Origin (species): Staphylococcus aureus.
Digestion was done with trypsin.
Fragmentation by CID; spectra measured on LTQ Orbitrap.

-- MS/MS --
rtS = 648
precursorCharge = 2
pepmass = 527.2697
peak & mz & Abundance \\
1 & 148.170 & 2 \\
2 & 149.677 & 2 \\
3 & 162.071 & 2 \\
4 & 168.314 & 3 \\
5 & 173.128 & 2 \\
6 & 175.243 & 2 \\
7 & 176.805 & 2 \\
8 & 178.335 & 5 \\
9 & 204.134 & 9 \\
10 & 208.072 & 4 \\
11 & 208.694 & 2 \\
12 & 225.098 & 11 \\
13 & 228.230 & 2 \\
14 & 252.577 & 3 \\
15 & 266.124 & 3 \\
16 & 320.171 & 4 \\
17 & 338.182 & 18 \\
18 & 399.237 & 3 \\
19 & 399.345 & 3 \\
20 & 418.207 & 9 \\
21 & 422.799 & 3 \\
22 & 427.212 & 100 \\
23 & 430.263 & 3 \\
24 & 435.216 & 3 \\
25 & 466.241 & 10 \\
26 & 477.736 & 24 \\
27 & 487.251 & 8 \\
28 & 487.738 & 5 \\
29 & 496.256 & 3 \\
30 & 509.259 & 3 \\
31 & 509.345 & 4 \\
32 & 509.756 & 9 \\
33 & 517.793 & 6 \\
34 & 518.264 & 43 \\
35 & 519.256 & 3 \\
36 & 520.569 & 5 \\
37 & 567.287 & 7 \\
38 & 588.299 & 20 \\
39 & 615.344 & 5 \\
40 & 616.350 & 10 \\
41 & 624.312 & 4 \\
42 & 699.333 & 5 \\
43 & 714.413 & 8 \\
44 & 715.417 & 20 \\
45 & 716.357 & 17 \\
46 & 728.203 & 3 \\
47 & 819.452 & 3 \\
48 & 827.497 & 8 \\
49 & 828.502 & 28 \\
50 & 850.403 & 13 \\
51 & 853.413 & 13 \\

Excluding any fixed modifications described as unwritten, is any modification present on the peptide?
Negative.

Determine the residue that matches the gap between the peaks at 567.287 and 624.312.
It works out to 57.025, which fits glycine (G) (residue mass 57.021).

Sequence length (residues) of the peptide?
10 amino acid residues.

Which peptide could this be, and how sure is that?
VTHQTGPEGK [99%]

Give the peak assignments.
a2+ 173.128, y2+ 204.134, int. HQ 266.124, b3-H2O+ 320.171, b3+ 338.182, y8-H2O++ 418.207, y8++ 427.212, b4+ 466.241, y9++ 477.736, y5+ 487.251, p-H2O++ 518.264, b5+ 567.287, y6+ 588.299, b6+ 624.312, y7-NH3+ 699.333, y7+ 716.357, b8+ 850.403, y8+ 853.413